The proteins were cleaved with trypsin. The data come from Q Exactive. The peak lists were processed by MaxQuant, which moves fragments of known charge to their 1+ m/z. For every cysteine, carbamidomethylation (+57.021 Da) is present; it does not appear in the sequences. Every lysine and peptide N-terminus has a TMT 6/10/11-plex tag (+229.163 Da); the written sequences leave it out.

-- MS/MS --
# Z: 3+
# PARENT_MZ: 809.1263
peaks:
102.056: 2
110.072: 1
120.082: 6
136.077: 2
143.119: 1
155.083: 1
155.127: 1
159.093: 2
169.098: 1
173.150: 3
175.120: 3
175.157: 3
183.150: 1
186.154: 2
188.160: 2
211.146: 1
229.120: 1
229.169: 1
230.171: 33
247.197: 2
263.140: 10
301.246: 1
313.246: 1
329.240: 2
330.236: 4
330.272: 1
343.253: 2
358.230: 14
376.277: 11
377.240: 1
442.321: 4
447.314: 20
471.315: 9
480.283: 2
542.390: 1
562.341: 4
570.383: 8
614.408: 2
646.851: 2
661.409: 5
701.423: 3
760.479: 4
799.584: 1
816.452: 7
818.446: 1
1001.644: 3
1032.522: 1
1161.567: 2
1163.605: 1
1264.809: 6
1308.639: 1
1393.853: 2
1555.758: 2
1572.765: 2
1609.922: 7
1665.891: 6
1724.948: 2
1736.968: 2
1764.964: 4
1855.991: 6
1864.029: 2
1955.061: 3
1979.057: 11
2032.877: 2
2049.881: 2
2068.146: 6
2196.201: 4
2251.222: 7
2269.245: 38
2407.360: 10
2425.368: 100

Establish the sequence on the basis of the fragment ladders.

With m/z 809.1263 and charge 3+, the precursor has a neutral mass of 2424.357 Da.

y series (read from the C-terminus; start 19.018, water plus a proton):
y1 376.277: +357.259 = K(+229.16)
y2 447.314: +71.037 = A
y3 562.341: +115.027 = D
y4 661.409: +99.068 = V
y5 760.479: +99.070 = V
y7 1264.809: +504.330 = a gap that fits F + K(+229.16) (order open)
y8 1393.853: +129.044 = E
y10 1609.922: +216.069 = a gap that fits D + T, or E + S (order open)
y11 1724.948: +115.026 = D
y12 1855.991: +131.043 = M
y13 1955.061: +99.070 = V
y14 2068.146: +113.085 = L/I
Last y ion to whole peptide (MH+): 357.22 = Q with the terminal +229.16

b ions: N-terminus first, starting mass one proton (1.007):
b1 358.230: +357.223 = Q with the terminal +229.16
b2 471.315: +113.085 = L/I
b3 570.383: +99.068 = V
b4 701.423: +131.040 = M
b5 816.452: +115.029 = D
b7 1032.522: +216.070 = a gap that fits D + T, or E + S (order open)
b8 1161.567: +129.045 = E
b9 1308.639: +147.072 = F
b10 1665.891: +357.252 = K(+229.16)
b11 1764.964: +99.073 = V
b12 1864.029: +99.065 = V
b13 1979.057: +115.028 = D
The whole peptide (MH+ - H2O) lies 428.30 above the last b ion, matching a gap that fits A + K(+229.16) (order open)

Sequence with mass gaps: QLVMD[216.070]EFKVVDAK. Read L as L or I.

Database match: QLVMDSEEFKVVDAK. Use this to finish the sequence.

SE weighs 216.075, for the gap of 216.070.
The whole peptide comes to 2424.354 Da, against 2424.357 measured.

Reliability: 0.98
Matched peaks: 376.28 -> y1, 447.31 -> y2, 562.34 -> y3, 661.41 -> y4, 760.48 -> y5, 1264.81 -> y7, 1393.85 -> y8, 1609.92 -> y10, 1724.95 -> y11, 1855.99 -> y12, 1955.06 -> y13, 2068.15 -> y14, 358.23 -> b1, 471.32 -> b2, 570.38 -> b3, 701.42 -> b4, 816.45 -> b5, 1032.52 -> b7, 1161.57 -> b8, 1308.64 -> b9, 1665.89 -> b10, 1764.96 -> b11, 1864.03 -> b12, 1979.06 -> b13, 330.24 -> a1, 542.39 -> a3, 1736.97 -> a11, 2425.37 -> precursor, 102.06 -> imm E, 120.08 -> imm F, 230.17 -> intact tag